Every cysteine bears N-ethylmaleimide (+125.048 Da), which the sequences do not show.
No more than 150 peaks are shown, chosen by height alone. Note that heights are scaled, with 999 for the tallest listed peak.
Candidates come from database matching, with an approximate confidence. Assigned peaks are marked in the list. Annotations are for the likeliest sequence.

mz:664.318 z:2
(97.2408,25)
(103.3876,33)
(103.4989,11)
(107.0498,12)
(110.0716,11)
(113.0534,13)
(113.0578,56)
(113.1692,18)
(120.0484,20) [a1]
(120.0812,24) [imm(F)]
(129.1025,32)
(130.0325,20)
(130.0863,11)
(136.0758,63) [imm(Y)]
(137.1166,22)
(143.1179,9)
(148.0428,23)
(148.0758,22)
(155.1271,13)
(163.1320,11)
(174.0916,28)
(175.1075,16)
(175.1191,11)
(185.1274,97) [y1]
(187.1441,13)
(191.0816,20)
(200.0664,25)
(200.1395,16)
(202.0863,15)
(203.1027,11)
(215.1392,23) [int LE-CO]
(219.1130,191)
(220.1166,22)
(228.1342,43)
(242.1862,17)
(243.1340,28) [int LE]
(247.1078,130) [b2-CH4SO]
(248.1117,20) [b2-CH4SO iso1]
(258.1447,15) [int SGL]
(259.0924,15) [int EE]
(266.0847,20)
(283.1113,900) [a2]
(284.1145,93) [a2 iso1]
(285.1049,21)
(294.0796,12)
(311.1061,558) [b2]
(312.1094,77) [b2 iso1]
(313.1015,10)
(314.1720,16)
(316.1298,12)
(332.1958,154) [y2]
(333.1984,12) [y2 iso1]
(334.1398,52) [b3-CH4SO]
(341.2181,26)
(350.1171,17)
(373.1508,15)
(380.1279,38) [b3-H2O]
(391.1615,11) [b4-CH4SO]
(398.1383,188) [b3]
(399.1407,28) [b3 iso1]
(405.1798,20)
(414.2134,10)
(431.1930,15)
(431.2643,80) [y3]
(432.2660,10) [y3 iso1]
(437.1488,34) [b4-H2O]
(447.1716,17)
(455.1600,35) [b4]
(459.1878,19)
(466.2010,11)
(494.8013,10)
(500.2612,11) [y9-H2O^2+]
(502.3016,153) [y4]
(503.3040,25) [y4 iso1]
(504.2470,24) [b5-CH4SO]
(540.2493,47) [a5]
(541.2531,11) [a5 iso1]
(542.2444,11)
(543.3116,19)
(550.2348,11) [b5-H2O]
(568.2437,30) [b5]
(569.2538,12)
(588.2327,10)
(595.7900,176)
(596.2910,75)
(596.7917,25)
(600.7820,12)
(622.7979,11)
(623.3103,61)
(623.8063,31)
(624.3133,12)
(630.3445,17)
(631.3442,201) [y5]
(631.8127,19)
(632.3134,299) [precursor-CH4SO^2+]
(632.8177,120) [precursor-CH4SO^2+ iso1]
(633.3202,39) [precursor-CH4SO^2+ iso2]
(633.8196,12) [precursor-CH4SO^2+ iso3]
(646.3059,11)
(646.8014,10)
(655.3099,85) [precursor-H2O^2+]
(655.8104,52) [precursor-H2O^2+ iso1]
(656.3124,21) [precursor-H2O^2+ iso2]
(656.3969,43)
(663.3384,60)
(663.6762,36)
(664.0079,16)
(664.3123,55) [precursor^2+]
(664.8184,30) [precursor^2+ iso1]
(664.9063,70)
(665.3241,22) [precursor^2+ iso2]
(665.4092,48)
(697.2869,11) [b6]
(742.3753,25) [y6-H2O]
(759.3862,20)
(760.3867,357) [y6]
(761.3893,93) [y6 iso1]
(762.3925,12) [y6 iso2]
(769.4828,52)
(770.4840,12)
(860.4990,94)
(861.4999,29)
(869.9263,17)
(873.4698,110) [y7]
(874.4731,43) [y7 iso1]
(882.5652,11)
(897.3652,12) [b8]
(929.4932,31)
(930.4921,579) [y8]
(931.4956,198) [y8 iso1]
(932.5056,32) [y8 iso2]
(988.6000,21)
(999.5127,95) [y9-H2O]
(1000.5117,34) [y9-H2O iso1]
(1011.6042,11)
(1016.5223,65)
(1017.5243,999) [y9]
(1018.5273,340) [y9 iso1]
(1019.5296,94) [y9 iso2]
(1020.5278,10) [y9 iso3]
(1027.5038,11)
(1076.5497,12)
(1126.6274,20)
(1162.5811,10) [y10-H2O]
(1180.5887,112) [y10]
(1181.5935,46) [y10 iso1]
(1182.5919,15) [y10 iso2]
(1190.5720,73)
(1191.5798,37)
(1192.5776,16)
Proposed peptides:
1. M(ox)YSGLEEAVFR(+10) - 99%
Elemental formula: C52[13C]6H88N10[15N]4O19S; Calculated mass: 1326.6154 Da; Explained intensity: 75%; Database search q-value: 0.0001; Source protein: T-complex protein 1 subunit theta (CCT8, Q7K3J0); Location: 21-31

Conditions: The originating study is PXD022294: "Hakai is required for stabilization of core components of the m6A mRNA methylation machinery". The sample originates from Drosophila melanogaster. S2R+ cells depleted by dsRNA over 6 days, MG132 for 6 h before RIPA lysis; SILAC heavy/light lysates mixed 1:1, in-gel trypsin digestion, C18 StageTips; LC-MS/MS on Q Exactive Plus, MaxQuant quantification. The sample: strain: S2R+; material: cells; silac mix: Hakai knockdown (heavy) vs lacZ control knockdown (light), forward. The protease here was trypsin. Precursors were fragmented using HCD; instrument: Q Exactive Plus.